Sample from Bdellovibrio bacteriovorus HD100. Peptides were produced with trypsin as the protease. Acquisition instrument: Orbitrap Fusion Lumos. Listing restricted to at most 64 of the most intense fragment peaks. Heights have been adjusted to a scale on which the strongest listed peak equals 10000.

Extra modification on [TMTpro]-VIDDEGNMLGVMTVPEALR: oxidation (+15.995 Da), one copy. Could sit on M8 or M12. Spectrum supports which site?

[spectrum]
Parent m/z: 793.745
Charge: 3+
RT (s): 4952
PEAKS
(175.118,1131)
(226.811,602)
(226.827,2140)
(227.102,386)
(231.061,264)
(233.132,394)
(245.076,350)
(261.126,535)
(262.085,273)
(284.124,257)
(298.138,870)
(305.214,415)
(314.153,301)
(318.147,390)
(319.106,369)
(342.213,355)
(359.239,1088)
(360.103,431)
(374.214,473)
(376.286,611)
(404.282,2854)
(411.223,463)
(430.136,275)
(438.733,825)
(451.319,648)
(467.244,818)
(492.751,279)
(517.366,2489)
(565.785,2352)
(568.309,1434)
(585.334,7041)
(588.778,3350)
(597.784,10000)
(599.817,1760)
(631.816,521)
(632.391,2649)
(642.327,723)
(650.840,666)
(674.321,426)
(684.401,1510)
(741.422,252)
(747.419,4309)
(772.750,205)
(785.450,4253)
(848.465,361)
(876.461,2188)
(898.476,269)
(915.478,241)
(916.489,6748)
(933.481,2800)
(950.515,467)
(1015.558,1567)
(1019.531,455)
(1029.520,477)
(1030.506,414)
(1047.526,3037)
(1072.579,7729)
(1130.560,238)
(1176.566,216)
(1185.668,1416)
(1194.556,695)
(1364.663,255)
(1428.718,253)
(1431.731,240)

The position is M8, as in [TMTpro]-VIDDEGNM[Oxidation]LGVMTVPEALR. ion(s): y8 at 916.489, y9 at 1015.558 and y10 at 1072.579 | fits: M8 | does not fit: M12.

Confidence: almost certain
Ion assignments: [(175.12, "y1"), (227.10, "PE internal"), (231.06, "DD internal"), (233.13, "M[Oxidation]L-CO internal"), (245.08, "DE internal"), (261.13, "M[Oxidation]L internal"), (262.09, "NM[Oxidation] internal"), (298.14, "PEA internal"), (305.21, "tag ion"), (318.15, "M[Oxidation]LG internal"), (319.11, "GNM[Oxidation] internal"), (342.21, "y3-NH3"), (359.24, "y3"), (360.10, "DDE internal"), (376.29, "a1"), (404.28, "b1"), (411.22, "PEAL internal"), (517.37, "b2"), (568.31, "y5-NH3"), (585.33, "y5"), (632.39, "b3"), (684.40, "y6"), (747.42, "b4"), (785.45, "y7"), (848.47, "a5"), (876.46, "b5"), (898.48, "y8-H2O"), (915.48, "b6-H2O"), (916.49, "y8"), (933.48, "b6"), (1015.56, "y9"), (1019.53, "a7"), (1029.52, "b7-H2O"), (1030.51, "b7-NH3"), (1047.53, "b7"), (1072.58, "y10"), (1130.56, "b8-CH4SO"), (1185.67, "y11"), (1194.56, "b8"), (1364.66, "b10"), (1428.72, "y13-H2O")]